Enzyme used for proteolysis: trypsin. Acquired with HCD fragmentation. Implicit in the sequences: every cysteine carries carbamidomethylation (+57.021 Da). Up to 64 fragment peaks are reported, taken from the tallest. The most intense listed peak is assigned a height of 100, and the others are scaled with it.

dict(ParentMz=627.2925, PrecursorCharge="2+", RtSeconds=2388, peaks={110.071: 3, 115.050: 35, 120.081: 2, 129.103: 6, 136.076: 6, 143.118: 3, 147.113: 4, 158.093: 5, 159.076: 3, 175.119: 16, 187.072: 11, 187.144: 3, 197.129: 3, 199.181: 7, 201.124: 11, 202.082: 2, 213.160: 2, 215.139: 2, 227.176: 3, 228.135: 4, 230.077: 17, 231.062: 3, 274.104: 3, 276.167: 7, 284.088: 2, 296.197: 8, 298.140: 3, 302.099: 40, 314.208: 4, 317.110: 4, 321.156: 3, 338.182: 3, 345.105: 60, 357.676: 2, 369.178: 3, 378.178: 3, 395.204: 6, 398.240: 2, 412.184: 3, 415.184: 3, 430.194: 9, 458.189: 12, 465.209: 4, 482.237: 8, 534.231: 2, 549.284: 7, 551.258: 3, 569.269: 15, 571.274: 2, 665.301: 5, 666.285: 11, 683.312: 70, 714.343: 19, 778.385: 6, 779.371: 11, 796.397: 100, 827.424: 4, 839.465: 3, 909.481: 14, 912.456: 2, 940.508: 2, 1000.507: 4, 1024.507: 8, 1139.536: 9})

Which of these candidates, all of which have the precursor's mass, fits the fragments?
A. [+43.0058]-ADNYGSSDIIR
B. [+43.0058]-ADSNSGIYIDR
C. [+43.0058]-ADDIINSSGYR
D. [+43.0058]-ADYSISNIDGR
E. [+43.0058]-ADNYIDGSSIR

Answer: C, [+43.0058]-ADDIINSSGYR. Matched b and y ions: 5 for A, 6 for B, 15 for C, 5 for D and 5 for E.

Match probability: 0.99
What each peak is: 115.050 b1, 136.076 immonium Y, 158.093 y1-NH3, 175.119 y1, 199.181 int(II-CO), 202.082 a2, 227.176 int(II), 228.135 int(IN), 230.077 b2, 231.062 int(DD), 317.110 a3, 321.156 y2-NH3, 338.182 y2, 345.105 b3, 378.178 y3-NH3, 395.204 y3, 430.194 a4, 458.189 b4, 465.209 y4-NH3, 482.237 y4, 551.258 y5-H2O, 569.269 y5, 571.274 b5, 665.301 y6-H2O, 666.285 y6-NH3, 683.312 y6, 778.385 y7-H2O, 779.371 y7-NH3, 796.397 y7, 909.481 y8, 1024.507 y9, 1139.536 y10